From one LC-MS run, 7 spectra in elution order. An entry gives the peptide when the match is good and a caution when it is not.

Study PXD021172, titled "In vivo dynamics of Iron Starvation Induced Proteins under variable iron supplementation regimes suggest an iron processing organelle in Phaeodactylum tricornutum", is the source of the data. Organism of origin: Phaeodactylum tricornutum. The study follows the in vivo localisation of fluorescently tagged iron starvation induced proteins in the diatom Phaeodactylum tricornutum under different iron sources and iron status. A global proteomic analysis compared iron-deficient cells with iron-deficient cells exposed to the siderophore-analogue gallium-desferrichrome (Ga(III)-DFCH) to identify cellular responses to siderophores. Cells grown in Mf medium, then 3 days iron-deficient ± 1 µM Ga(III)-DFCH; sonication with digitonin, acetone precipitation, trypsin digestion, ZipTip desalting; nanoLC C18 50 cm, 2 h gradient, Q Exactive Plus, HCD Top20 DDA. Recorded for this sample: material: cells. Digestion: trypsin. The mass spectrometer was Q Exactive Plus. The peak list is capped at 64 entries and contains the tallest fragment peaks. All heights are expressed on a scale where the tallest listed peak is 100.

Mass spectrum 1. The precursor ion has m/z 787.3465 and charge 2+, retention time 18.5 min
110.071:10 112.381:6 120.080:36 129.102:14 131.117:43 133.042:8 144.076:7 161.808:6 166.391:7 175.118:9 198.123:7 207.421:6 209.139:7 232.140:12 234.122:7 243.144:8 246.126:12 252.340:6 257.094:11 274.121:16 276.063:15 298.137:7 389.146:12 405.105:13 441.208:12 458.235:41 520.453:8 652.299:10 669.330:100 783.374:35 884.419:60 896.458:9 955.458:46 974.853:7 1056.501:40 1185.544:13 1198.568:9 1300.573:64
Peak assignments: y1+ at 175.118, y3+ at 458.235, y5+ at 669.330, y6+ at 783.374, y7+ at 884.419, y8+ at 955.458, y9+ at 1056.501, y10+ at 1185.544, y11+ at 1300.573, b2+ at 274.121, b3+ at 389.146, y3-NH3+ at 441.208, y5-NH3+ at 652.299, a2+ at 246.126, internal-C(cam)D at 276.063, internal-C(cam)DE at 405.105, imm. C(cam) at 133.042
Matches: {"LC(cam)DETATNPNPE(cam)R": "likely, 70%"}
Measured neutral mass: 1572.678 Da

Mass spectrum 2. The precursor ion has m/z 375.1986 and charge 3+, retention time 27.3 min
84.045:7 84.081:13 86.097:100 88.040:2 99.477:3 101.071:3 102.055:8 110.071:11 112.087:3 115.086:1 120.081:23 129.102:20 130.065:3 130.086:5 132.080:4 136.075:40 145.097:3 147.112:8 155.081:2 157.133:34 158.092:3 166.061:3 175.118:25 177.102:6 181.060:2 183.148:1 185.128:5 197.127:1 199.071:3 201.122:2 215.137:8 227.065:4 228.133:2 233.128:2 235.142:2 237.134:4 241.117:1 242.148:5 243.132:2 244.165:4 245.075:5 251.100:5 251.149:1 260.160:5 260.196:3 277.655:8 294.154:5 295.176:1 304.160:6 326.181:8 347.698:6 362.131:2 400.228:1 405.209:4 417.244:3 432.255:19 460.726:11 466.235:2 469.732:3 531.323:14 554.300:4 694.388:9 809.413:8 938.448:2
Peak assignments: y1+ at 175.118, y2+ at 304.160, y3+ at 432.255, y4+ at 531.323, y5+ at 694.388, y5++ at 347.698, y6+ at 809.413, y6++ at 405.209, y7+ at 938.448, y7++ at 469.732, b2+ at 185.128, y1-NH3+ at 158.092, y7-H2O++ at 460.726, a2+ at 157.133, internal-LE-CO at 215.137, internal-ED-H2O at 227.065, internal-LE at 243.132, internal-ED at 245.075, imm. E-H2O at 84.045, imm. K-NH3 at 84.081, imm. L/I at 86.097, imm. D at 88.040, imm. E at 102.055, imm. R-NH3 at 112.087, imm. Y at 136.075
Matches: {"ALEDYVKER at M+1": "confident, 99%"}
Modifications: none
Monoisotopic mass: 1121.5717 Da
Source protein: Acetyl-coa carboxylase (ACC1, B7G7S4)
Measured neutral mass: 1122.574 Da (M+1 peak)

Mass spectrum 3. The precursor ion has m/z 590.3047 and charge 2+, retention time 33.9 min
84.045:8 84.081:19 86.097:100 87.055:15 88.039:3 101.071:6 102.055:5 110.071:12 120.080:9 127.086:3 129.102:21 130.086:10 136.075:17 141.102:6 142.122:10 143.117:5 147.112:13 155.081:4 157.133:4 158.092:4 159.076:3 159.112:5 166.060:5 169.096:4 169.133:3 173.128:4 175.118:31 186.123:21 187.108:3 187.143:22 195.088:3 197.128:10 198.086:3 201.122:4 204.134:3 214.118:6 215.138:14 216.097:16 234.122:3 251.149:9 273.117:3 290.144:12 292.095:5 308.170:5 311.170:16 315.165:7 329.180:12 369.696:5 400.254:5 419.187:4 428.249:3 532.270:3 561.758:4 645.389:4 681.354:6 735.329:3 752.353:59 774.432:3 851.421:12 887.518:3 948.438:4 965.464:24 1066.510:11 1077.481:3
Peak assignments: y1+ at 147.112, y7+ at 645.389, y8+ at 774.432, y9+ at 887.518, b3+ at 292.095, y1-H2O+ at 129.102, y1-NH3+ at 130.086, internal-SVAA at 329.180, imm. E-H2O at 84.045, imm. K-NH3 at 84.081, imm. L/I at 86.097, imm. E at 102.055
Matches: {"SGM(ox)LESVAAGIK at M+1": "unlikely, 35%"}
Measured neutral mass: 1178.595 Da (M+1 peak)

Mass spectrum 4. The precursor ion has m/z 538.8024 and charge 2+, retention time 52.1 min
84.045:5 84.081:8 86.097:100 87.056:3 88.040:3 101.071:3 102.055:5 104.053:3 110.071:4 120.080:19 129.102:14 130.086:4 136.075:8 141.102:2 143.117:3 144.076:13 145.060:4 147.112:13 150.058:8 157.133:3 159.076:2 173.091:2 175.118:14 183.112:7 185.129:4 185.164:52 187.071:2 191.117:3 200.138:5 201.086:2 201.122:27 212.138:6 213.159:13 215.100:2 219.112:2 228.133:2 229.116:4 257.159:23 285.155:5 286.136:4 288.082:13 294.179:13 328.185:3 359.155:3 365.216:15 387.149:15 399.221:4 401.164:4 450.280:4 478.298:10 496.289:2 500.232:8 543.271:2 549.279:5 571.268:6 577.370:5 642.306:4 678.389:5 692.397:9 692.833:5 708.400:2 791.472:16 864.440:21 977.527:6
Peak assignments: y1+ at 147.112, y2+ at 294.179, y3+ at 365.216, y4+ at 478.298, y5+ at 577.370, y6+ at 692.397, y7+ at 864.440, y8+ at 977.527, b2+ at 213.159, b4+ at 500.232, y1-H2O+ at 129.102, y1-NH3+ at 130.086, a2+ at 185.164, internal-LA-CO at 157.133, internal-LA at 185.129, internal-AF-CO at 191.117, internal-DV at 215.100, internal-AF at 219.112, internal-LD(cam) at 286.136, internal-D(cam)D at 288.082, internal-DVL at 328.185, internal-D(cam)DV at 387.149, internal-DVLA at 399.221, internal-LD(cam)D at 401.164, imm. K-NH3 at 84.081, imm. L/I at 86.097, imm. D at 88.040, imm. F at 120.080
Matches: {"VLD(cam)DVLAFK": "possible, 60%", "VLDD(cam)VLAFK": "unlikely, 15%"}
The fragments leave the site open.
Measured neutral mass: 1075.590 Da

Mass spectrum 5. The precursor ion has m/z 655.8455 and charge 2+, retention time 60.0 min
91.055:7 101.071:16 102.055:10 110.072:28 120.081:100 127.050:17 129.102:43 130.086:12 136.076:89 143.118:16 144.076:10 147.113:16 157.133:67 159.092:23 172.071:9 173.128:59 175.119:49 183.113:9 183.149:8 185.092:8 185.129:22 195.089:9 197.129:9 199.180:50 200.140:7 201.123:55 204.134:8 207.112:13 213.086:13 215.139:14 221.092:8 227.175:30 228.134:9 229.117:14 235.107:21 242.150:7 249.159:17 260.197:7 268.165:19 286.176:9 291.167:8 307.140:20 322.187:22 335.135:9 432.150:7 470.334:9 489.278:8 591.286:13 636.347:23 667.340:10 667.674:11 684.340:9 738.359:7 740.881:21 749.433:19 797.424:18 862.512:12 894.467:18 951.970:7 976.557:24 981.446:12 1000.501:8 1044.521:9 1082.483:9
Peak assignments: y1+ at 175.119, y4+ at 489.278, y5+ at 636.347, y6+ at 749.433, y7+ at 862.512, y8+ at 976.557, b1+ at 172.071, b2+ at 335.135, b3-NH3+ at 432.150, a1+ at 144.076, a2+ at 307.140, imm. Q at 101.071, imm. F at 120.081, imm. Y at 136.076
Matches: {"(cam)-NYNLLFQSVR": "probable, 85%"}
Modifications: carbamidomethylation on the N-terminus
Monoisotopic mass: 1309.6779 Da
Source protein: Pyruvate kinase (PK4, Q2TSW7)
Measured neutral mass: 1309.676 Da

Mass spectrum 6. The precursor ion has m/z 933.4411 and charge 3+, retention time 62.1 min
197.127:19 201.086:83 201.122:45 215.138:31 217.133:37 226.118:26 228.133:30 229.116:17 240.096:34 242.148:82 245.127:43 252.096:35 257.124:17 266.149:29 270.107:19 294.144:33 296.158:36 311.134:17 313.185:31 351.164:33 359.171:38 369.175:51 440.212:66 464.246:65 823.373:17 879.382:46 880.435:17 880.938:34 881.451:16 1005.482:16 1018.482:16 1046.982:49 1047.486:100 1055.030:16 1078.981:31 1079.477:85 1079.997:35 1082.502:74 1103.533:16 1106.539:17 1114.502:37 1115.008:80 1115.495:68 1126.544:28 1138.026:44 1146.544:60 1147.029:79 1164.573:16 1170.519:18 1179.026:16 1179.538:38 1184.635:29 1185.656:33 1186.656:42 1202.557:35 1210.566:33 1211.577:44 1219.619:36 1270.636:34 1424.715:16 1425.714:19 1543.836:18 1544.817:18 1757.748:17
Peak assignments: y8+ at 1005.482, y9+ at 1106.539, y18++ at 1078.981, y19++ at 1114.502, b2+ at 201.086, y2-NH3+ at 245.127, y18-CH4SO++ at 1046.982, y19-CH4SO++ at 1082.502, b3-H2O+ at 296.158, b11-H2O+ at 1126.544, y18-CH4SO++ M+1 at 1047.486, y18++ M+1 at 1079.477, y19++ M+1 at 1115.008
Matches: {"EALQQAGFEVARDEM(ox)TATNFYFSR at M+1": "possible, 55%"}
Measured neutral mass: 2797.301 Da (M+1 peak)

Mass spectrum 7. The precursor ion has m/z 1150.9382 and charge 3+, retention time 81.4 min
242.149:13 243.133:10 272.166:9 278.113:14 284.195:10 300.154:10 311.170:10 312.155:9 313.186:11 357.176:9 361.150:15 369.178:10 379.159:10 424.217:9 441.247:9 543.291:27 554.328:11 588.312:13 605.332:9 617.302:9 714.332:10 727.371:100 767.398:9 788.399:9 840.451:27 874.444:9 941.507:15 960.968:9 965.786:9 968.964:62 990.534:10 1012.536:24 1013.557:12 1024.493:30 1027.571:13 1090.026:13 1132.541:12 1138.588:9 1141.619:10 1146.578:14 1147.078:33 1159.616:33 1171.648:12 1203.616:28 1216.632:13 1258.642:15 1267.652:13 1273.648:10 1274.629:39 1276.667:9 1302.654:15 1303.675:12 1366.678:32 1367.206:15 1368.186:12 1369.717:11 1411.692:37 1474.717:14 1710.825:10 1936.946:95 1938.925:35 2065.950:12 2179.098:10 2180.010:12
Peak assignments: y5+ at 543.291, y7+ at 727.371, y8+ at 840.451, y9+ at 941.507, y10+ at 1012.536, y11+ at 1159.616, y12+ at 1274.629, y13+ at 1411.692, y16+ at 1710.825, y18+ at 1936.946, y18++ at 968.964, y19+ at 2065.950, y20+ at 2179.098, y20++ at 1090.026, y21++ at 1146.578, y24++ at 1302.654, y26++ at 1366.678, b5+ at 605.332, y19-H2O++ at 1024.493, y23-NH3++ at 1258.642, b5-NH3+ at 588.312, b10-H2O+ at 1027.571, b11-NH3+ at 1141.619, internal-QL at 242.149, internal-LE at 243.133, internal-YN at 278.113, internal-GEL at 300.154, internal-AQL at 313.186, internal-YNT-H2O at 361.150, internal-PEAA at 369.178, internal-YNT at 379.159, y21++ M+1 at 1147.078
Matches: {"LLYNTLGAAQLILEPEGELHDFATLPSPEAAR at M+1": "confident, 99%"}
Modifications: none
Monoisotopic mass: 3448.7878 Da
Source protein: Phosphoinositide phospholipase C (PHATRDRAFT_49771, B7GBU7)
Measured neutral mass: 3449.793 Da (M+1 peak)